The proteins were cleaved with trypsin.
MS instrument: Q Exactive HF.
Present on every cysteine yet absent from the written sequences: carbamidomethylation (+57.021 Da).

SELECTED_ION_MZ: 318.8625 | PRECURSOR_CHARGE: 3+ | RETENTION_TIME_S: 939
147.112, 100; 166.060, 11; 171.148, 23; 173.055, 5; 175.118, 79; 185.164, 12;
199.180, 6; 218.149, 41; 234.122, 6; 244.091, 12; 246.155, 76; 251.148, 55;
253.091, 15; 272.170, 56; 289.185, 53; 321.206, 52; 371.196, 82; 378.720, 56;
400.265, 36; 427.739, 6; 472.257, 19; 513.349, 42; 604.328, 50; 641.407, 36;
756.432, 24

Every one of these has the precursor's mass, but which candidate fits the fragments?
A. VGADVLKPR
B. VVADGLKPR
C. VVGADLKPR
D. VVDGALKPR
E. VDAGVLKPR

The answer is D. Matched b and y ion counts: 4 for A, 6 for B, 6 for C, 8 for D and 4 for E.

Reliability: 0.99
Labelled peaks: y1 = 175.118, y2 = 272.170, y3 = 400.265, y4 = 513.349, y6 = 641.407, y6 2+ = 321.206, y7 = 756.432, y7 2+ = 378.720, a2 = 171.148, internal DG = 173.055, internal DGA = 244.091